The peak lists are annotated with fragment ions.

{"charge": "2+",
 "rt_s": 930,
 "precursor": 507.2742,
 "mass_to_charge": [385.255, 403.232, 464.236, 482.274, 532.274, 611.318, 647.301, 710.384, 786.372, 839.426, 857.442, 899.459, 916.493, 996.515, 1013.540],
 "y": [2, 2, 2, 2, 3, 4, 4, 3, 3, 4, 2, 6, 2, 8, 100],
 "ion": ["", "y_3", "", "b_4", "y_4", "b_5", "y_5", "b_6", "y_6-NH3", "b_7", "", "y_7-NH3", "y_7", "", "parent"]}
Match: PLRDEVER
Match confidence: firm, 99%
Also possible: -
Modified residues: none | Theoretical neutral mass: 1012.5302 Da | Error: +3.6 ppm | Explained intensity: 91% | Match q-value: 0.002 | Taxon: Caulobacter vibrioides | Precursor neutral mass: 1012.534 Da

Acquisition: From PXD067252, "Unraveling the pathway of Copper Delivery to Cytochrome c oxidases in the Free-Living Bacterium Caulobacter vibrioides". Species sampled: Caulobacter vibrioides NA1000. The sample: strain: NA1000; material: whole cells. Proteolytic enzyme: trypsin. The mass spectrometer was timsTOF Pro.